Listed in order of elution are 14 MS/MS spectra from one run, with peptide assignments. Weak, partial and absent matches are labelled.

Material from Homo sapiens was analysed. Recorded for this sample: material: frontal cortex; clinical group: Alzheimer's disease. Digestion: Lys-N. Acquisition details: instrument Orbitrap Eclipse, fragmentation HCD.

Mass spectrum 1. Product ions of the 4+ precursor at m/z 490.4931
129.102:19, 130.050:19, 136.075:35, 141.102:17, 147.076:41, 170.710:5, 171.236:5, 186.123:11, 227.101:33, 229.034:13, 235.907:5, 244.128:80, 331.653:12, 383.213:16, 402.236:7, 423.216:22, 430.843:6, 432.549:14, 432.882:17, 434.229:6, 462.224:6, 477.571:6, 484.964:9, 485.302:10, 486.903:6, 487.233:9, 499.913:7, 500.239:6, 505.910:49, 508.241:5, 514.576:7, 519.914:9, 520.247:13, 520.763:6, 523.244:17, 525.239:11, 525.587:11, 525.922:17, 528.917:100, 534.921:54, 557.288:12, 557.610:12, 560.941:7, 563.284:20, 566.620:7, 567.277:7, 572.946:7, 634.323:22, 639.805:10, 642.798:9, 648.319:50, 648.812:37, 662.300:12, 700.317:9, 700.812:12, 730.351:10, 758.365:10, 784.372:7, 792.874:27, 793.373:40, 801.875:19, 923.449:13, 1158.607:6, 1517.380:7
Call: GKDSHHPARTAHYGSLPQ
Confidence: 0.55
Lower-ranked matches: (cam)-KDSHHPARTAHYGSLPQ (0.10); KDSH(cam)HPARTAHYGSLPQ (0.10); KD(cam)SHHPARTAHYGSLPQ (0.05); something unlisted (0.20)
Measured neutral mass: 1957.943 Da
Ion assignments for the leading candidate:
ion	m/z
y1-NH3	130.050
imm(Y)	136.075
y1	147.076
b2	186.123
y2-NH3	227.101
y2	244.128
b6^2	331.653
b12^3	432.549
b12^3 isotope	432.882
b13^3	486.903
b13^3 isotope	487.233
b14^3	505.910
b5	525.239
b15^3	534.921
b12-NH3^2	639.805
b12^2	648.319
b6	662.300
b14^2	758.365
b15-H2O^2	792.874
b15-H2O^2 isotope	793.373
b15^2	801.875

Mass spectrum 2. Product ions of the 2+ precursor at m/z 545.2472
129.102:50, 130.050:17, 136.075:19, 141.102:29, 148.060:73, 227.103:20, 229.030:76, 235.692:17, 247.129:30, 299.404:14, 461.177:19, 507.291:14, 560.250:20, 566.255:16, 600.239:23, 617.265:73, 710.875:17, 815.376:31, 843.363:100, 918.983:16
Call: KD(cam)C(cam)VGPEVE
Confidence: 0.60
Lower-ranked matches: (cam)-KDC(cam)VGPEVE (0.10); something unlisted (0.30)
Same sequence; the site is what is uncertain.
Measured neutral mass: 1088.480 Da
Ion assignments for the leading candidate:
ion	m/z
y1-H2O	130.050
y1	148.060
internal-PE	227.103
y2	247.129
b3	461.177
b4	560.250
b5-NH3	600.239
b5	617.265
b7	843.363

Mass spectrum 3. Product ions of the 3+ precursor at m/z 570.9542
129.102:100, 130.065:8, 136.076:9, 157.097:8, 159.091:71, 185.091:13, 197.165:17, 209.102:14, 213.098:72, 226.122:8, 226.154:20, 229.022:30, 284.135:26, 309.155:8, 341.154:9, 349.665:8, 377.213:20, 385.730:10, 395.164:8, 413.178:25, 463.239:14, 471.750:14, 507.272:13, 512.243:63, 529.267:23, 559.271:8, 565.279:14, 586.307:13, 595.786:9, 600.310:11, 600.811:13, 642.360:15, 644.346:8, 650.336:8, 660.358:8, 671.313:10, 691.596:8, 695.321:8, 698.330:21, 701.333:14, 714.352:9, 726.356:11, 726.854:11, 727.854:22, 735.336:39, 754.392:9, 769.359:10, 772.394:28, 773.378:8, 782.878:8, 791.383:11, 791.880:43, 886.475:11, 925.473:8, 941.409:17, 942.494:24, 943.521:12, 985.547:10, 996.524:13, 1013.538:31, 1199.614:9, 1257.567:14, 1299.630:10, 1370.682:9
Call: KIVRASN(deam)GDAWVEAHG
Confidence: 0.95
Formula: C74H115N23O24 | Mass error: -4.5 ppm | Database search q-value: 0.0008 | Measured neutral mass: 1709.841 Da | Residues whose order the peaks leave open: V3-N7, G8-D9, H15-G16
Ion assignments:
ion	m/z
imm(W)	159.091
internal-AH	209.102
y2	213.098
y3	284.135
y6^2	349.665
b7-NH3^2	377.213
b7^2	385.730
y4-H2O	395.164
y4	413.178
b9-NH3^2	463.239
b9^2	471.750
b10^2	507.272
y5	512.243
parent-NH3^3	565.279
b11^2	600.310
b11^2 isotope	600.811
y6	698.330
y14^2	735.336
y7	769.359
y15-H2O^2	782.878
y15^2	791.880
b9-NH3	925.473
y9	941.409
b9	942.494
b10	1013.538
b11	1199.614

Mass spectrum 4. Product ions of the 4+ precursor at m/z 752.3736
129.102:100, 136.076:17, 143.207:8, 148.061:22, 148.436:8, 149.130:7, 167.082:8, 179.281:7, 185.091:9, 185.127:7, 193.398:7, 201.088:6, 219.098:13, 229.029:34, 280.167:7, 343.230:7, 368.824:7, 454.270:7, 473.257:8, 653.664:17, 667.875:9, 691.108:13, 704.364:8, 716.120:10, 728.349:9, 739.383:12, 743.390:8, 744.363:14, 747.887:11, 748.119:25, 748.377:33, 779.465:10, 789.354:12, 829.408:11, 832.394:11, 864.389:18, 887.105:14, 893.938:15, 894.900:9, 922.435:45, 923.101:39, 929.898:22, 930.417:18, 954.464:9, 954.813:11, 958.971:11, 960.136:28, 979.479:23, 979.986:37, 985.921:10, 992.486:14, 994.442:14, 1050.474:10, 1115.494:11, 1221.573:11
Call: KLTGIKHELQAN(deam)C(cam)YEEVKDRC(cam)TLAE
Confidence: 0.90
Formula: C127H208N36O44S2 | Mass error: +2.2 ppm | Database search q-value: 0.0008 | Measured neutral mass: 3005.465 Da | Residues whose order the peaks leave open: G4-K6, H7-E8, L9-Q10, A11-N12, E16-V17, D19-L23
Ion assignments:
ion	m/z
imm(Y)	136.076
y1	148.061
y2-H2O	201.088
y2	219.098
b3	343.230
b8^2	454.270
b12^2	667.875
b13-NH3^2	739.383
b13^2	747.887
parent-NH3^4	748.119
parent-NH3^4 isotope	748.377
y19^3	789.354
b14^2	829.408
y7	864.389
b15^2	893.938
y23^3	922.435
y15^2	929.898
y24^3	960.136
y8	992.486
y17^2	1050.474

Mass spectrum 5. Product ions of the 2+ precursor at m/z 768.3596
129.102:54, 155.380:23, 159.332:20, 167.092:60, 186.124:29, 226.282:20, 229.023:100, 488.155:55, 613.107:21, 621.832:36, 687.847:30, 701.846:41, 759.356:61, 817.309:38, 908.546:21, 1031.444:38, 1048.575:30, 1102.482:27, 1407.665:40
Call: KGTFATLSELH(cam)C(cam)D
Confidence: 0.75
Lower-ranked matches: something unlisted (0.25)
Measured neutral mass: 1534.705 Da
Ion assignments:
ion	m/z
b2	186.124
y3	488.155
b11^2	621.832
b12^2	701.846
parent-H2O^2	759.356
y6	817.309
y8	1031.444
b10	1048.575
y9	1102.482

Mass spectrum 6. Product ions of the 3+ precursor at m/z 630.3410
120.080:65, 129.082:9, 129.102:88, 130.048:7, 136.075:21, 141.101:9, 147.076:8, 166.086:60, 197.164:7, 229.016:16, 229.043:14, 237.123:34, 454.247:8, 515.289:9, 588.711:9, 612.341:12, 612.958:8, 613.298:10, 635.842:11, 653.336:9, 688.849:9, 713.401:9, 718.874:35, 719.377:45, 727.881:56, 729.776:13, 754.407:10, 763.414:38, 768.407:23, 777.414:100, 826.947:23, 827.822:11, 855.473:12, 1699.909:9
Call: KVLENAEGARTTPSVVAF
Confidence: 0.90
Formula: C83H137N23O27 | Mass error: -2.3 ppm | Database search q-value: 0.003 | Measured neutral mass: 1888.001 Da | Residues whose order the peaks leave open: K1-N5, A6-T12, P13-S14
Ion assignments:
ion	m/z
imm(F)	120.080
y1	166.086
y2	237.123
b12^2	635.842
y13^2	653.336
b14-H2O^2	718.874
b14-H2O^2 isotope	719.377
b14^2	727.881
b15-H2O^2	768.407
b15^2	777.414
b16^2	826.947

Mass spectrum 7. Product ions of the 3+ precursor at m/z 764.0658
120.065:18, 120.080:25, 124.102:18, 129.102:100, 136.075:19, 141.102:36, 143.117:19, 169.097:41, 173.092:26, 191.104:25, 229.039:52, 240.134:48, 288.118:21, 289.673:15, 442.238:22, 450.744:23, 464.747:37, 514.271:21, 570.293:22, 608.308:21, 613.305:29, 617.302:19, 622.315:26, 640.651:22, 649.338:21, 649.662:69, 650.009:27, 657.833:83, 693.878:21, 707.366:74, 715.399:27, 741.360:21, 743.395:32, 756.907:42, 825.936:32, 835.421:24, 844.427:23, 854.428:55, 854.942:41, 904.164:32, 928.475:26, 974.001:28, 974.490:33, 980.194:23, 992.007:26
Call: KTK(cam)EQANAVSEAVVSSVNTVAT
Confidence: 0.15
Lower-ranked matches: KTKE(cam)QANAVSEAVVSSVNTVAT (0.10); (cam)-KTKEQANAVSEAVVSSVNTVAT (0.10); something unlisted (0.65)
Same sequence; the site is what is uncertain.
Measured neutral mass: 2289.176 Da
Ion assignments for the leading candidate:
ion	m/z
y1	120.065
y2-H2O	173.092
y2	191.104
internal-SEA	288.118
b8^2	464.747
b9^2	514.271
b11-H2O^2	613.305
b11^2	622.315
b12^2	657.833
b13^2	707.366
b6	743.395
b14^2	756.907
b16-NH3^2	835.421
b8	928.475
b19-H2O^2	992.007

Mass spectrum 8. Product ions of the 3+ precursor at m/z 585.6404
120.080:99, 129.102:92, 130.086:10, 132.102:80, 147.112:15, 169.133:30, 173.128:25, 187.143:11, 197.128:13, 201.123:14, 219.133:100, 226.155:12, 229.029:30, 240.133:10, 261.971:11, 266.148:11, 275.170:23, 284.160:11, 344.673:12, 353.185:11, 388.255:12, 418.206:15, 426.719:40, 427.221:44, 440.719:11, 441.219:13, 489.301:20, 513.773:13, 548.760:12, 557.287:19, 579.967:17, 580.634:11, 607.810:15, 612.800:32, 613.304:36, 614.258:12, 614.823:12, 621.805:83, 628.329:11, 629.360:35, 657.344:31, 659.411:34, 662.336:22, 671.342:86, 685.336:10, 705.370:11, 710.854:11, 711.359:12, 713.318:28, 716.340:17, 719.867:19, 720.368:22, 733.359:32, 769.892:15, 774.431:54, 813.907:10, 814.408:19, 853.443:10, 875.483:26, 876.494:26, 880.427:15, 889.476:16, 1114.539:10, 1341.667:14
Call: KDREGFFTN(deam)GLTLGAK
Confidence: 0.99
Formula: C78H123N21O25 | Mass error: -0.3 ppm | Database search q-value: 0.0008 | Measured neutral mass: 1753.899 Da | Residues whose order the peaks leave open: D2-F6, G10-L11, G14-A15
Ion assignments:
ion	m/z
imm(F)	120.080
y1-H2O	129.102
y1-NH3	130.086
y1	147.112
y2-NH3	201.123
y3	275.170
y4	388.255
b7^2	440.719
y5	489.301
b9^2	548.760
parent-NH3^3	579.967
y7	659.411
a6	705.370
b6-NH3	716.340
b6	733.359
y8	774.431
y15^2	813.907
y15^2 isotope	814.408
y9	875.483
y9 isotope	876.494
b7	880.427

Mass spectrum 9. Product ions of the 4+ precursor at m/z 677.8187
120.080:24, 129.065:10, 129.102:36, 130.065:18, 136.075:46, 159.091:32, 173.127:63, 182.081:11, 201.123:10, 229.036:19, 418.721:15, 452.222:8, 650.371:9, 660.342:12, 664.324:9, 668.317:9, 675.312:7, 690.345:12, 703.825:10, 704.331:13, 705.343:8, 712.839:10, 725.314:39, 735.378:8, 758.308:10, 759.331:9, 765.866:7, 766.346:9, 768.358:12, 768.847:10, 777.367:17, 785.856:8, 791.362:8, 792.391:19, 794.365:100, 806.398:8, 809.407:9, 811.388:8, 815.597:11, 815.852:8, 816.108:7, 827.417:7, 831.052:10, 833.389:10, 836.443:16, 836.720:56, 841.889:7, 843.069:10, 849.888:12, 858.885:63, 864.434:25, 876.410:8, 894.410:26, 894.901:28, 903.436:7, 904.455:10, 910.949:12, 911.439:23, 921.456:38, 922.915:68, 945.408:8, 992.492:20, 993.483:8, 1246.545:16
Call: SLSRFSWGAEGQRPGFGYGGRASDY
Confidence: 0.90
Formula: C120H170N36O37 | Mass error: -2.6 ppm | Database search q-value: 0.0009 | Measured neutral mass: 2707.246 Da | Residues whose order the peaks leave open: S1-L2, S3-W7, Q12-R13, P14-F16, G19-D24
Ion assignments:
ion	m/z
imm(F)	120.080
internal-GA	129.065
imm(Y)	136.075
imm(W)	159.091
a2	173.127
y1	182.081
b2	201.123
b8-H2O^2	452.222
b6-H2O	660.342
y7	725.314
y14^2	765.866
y15-NH3^2	785.856
y15^2	794.365
a7	836.443
y23^3	836.720
b24^3	843.069
y16-H2O^2	849.888
y16^2	858.885
b7	864.434
y17^2	894.410
b8-H2O	903.436
b17^2	910.949
b8	921.456
y18^2	922.915
y9	945.408
b9	992.492
y12	1246.545

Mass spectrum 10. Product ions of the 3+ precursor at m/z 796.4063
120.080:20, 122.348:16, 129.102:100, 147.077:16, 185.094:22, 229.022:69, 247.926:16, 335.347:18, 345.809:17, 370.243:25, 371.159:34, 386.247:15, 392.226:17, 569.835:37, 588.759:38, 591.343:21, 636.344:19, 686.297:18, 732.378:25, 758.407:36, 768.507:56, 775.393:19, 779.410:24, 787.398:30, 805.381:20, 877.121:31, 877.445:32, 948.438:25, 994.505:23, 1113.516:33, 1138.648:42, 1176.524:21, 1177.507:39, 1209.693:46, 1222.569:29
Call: KRVIISAPSADAPM(ox)FVMGVNHE via the M+2 peak
Confidence: 0.40
Lower-ranked matches: KRVIISAPSADAPMFVM(ox)GVNHE via the M+2 peak (0.20); something unlisted (0.40)
Same sequence; the site is what is uncertain.
Measured neutral mass: 2386.197 Da (M+2 peak)
Ion assignments for the leading candidate:
ion	m/z
imm(F)	120.080
internal-PSAD	371.159
b11^2	569.835
y10^2	588.759
y6	686.297
b7	768.507
b11	1138.648
y10	1176.524
b12	1209.693

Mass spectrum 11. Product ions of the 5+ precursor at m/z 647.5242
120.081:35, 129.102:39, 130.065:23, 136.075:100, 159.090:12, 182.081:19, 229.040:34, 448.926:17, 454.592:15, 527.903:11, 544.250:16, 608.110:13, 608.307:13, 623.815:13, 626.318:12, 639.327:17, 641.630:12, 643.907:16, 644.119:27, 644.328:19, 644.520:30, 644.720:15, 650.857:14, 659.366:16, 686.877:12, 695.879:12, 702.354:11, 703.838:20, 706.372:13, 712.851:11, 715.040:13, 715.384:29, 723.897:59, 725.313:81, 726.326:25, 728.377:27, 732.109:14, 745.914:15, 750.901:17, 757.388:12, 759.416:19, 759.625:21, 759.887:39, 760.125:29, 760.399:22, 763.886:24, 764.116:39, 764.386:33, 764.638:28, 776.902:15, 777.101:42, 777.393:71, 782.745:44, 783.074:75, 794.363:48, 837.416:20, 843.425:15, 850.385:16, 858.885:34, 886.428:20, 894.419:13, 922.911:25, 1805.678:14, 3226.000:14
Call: KGRGLSLSR(me)FSWGAEGQRPGFGYGGRASDY
Confidence: 0.20
Lower-ranked matches: KGR(me)GLSLSRFSWGAEGQRPGFGYGGRASDY (0.20); something unlisted (0.60)
Same sequence; the site is what is uncertain.
Measured neutral mass: 3232.585 Da
Ion assignments for the leading candidate:
ion	m/z
imm(F)	120.081
imm(Y)	136.075
imm(W)	159.090
y1	182.081
parent-H2O^5	643.907
parent-NH3^5	644.119
b12-NH3^2	686.877
b13-NH3^2	715.384
b13^2	723.897
y7	725.313
b14-NH3^2	750.901
b14^2	759.416
b22^3	782.745
b22^3 isotope	783.074
y15^2	794.363
y16-NH3^2	850.385
y16^2	858.885
y17^2	894.419
y18^2	922.911

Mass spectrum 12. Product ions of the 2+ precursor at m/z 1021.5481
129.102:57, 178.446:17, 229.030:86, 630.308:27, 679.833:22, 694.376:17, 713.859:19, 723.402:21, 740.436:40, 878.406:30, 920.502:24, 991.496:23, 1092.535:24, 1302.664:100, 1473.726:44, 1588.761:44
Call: KLVIN(deam)GNPITIFQERDPS
Confidence: 0.85
Lower-ranked matches: KLVINGN(deam)PITIFQERDPS (0.05)
Same sequence; the site is what is uncertain.
Formula: C91H148N24O29 | Mass error: -1.4 ppm | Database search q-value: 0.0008 | Measured neutral mass: 2041.082 Da | Residues whose order the peaks leave open: K1-I4, G6-N7, P8-I9, F12-D16, P17-S18
Ion assignments for the leading candidate:
ion	m/z
b7-NH3	723.402
b7	740.436
y7	878.406
b16^2	920.502
y8	991.496
y9	1092.535
y11	1302.664
y13	1473.726
y14	1588.761

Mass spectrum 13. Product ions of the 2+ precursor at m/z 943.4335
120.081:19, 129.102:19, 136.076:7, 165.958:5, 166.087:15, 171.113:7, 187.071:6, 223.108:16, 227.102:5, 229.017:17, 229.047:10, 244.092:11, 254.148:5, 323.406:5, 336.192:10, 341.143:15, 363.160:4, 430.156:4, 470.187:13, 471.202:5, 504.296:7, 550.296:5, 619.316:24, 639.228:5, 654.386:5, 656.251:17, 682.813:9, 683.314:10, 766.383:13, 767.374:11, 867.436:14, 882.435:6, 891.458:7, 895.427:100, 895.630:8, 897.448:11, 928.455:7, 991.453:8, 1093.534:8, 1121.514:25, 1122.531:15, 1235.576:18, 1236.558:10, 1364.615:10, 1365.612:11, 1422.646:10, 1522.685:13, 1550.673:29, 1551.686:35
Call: RALYDFEPENEGELGF
Confidence: 0.99
Formula: C85H120N20O29 | Mass error: -0.3 ppm | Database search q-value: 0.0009 | Measured neutral mass: 1884.852 Da | Residues whose order the peaks leave open: R1-Y4, P8-E9, G12-E13
Ion assignments:
ion	m/z
imm(F)	120.081
imm(Y)	136.076
y1	166.087
internal-LG	171.113
internal-EG	187.071
y2	223.108
internal-EP	227.102
internal-EN	244.092
y3	336.192
internal-PEN	341.143
internal-ENEG	430.156
internal-EPEN	470.187
b4	504.296
b5	619.316
internal-PENEGE	656.251
b11^2	682.813
b11^2 isotope	683.314
b6	766.383
a7	867.436
b7	895.427
y9	991.453
a9	1093.534
b9	1121.514
b10	1235.576
b11	1364.615
b11 isotope	1365.612
a13	1522.685
b13	1550.673
b13 isotope	1551.686

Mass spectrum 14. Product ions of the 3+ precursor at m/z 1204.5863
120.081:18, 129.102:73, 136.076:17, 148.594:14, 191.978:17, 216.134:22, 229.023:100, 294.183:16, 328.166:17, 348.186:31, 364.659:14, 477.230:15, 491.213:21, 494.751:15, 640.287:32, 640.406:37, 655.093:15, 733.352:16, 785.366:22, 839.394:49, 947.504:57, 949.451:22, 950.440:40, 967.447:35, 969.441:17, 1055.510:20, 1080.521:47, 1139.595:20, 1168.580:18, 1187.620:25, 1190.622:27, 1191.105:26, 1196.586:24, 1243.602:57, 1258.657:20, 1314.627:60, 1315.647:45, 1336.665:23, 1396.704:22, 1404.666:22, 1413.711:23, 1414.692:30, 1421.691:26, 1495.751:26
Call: KSPLTIC(cam)FPEYTGPSAFTEAVAYIQAQYESKN via the M+1 peak
Confidence: 0.90
Formula: C164H244N38O52S | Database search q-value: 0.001 | Measured neutral mass: 3610.737 Da (M+1 peak) | Residues whose order the peaks leave open: K1-S2, P3-I6, C7-F8, P9-Y11, T12-A20, A26-Q27, S30-N32
Ion assignments:
ion	m/z
imm(F)	120.081
imm(Y)	136.076
b2	216.134
y3	348.186
y4	477.230
internal-PEYT	491.213
y5	640.287
b6	640.406
y7	839.394
b8	947.504
y8-H2O	949.451
y8-NH3	950.440
y8	967.447
b19-NH3^2	1055.510
y9	1080.521
y10	1243.602
y11	1314.627
b11	1336.665
y12	1413.711